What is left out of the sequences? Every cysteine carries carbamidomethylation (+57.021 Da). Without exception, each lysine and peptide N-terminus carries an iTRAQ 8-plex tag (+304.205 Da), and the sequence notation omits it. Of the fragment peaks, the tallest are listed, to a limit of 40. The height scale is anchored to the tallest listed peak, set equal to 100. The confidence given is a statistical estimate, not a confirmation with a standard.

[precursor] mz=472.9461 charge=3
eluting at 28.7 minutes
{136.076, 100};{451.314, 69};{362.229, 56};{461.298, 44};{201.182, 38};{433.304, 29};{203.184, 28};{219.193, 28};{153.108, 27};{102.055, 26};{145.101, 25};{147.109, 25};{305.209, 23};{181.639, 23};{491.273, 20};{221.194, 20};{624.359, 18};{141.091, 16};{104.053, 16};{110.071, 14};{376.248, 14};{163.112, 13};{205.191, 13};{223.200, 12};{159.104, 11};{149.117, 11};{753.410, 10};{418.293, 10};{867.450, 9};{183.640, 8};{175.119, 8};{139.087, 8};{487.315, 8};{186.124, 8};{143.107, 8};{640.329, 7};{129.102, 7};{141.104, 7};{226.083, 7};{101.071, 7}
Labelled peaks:
| m/z | ion |
|---|---|
| 451.314 | y1 |
| 362.229 | b1 |
| 461.298 | b2 |
| 624.359 | b3 |
| 753.410 | b4 |
| 867.450 | b5 |
| 433.304 | a2 |
| 102.055 | imm(E) |
| 136.076 | imm(Y) |
| 305.209 | cleaved tag |
First choice: GVYENVK
Certainty: very high
PTMs: only the fixed ones
Elemental formula: C50[13C]14H105N15[15N]2O18
Monoisotopic mass: 1415.8234 Da
Precursor error: -4.9 ppm
Cleavages seen: 6 of 6
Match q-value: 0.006
Measured neutral mass: 1415.816 Da
Residues the ladder does not order: none

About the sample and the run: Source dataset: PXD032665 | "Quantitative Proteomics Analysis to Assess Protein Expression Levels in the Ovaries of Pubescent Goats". The sample analysed here came from Capra hircus. Sample details: strain: Anhui white goat; material: ovary; itraq mix: prepubertal and pubertal ovaries. Proteolysis: trypsin. The data come from Q Exactive HF.